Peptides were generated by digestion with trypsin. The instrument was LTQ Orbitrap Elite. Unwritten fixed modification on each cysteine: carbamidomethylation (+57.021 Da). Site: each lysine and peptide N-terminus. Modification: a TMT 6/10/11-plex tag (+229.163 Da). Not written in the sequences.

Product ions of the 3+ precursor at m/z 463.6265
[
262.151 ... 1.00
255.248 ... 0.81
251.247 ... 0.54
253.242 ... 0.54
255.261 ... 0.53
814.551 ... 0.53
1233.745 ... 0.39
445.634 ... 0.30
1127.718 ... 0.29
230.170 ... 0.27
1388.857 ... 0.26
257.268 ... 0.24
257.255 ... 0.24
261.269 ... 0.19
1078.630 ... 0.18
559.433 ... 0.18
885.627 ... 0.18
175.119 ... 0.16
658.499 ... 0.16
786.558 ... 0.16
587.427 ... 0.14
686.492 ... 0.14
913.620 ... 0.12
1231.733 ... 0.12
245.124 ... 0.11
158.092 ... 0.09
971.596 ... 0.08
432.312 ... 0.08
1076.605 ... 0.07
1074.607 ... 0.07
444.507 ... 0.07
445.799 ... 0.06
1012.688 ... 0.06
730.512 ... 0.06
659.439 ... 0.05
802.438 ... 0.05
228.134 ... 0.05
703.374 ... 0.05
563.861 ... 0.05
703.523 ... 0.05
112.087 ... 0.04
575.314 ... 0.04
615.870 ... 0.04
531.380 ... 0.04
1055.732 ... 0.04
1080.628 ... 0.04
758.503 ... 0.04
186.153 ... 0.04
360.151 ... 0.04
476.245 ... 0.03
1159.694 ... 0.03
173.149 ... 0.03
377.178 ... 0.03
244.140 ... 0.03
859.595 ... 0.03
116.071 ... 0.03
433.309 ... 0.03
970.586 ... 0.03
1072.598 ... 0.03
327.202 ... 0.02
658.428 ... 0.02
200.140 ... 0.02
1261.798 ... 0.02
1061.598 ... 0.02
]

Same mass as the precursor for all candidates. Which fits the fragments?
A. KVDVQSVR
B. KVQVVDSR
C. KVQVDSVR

Result: B, KVQVVDSR.

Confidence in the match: 99%
Fragment annotation: 175.12 y1, 262.15 y2, 377.18 y3, 476.25 y4, 575.31 y5, 703.37 y6, 802.44 y7, 587.43 b1, 686.49 b2, 814.55 b3, 913.62 b4, 1012.69 b5, 1127.72 b6, 158.09 y1-NH3, 244.14 y2-H2O, 245.12 y2-NH3, 360.15 y3-NH3, 559.43 a1, 658.50 a2, 786.56 a3, 885.63 a4, 1388.86 precursor, 327.20 VQV internal, 112.09 imm(R-NH3), 230.17 tag ion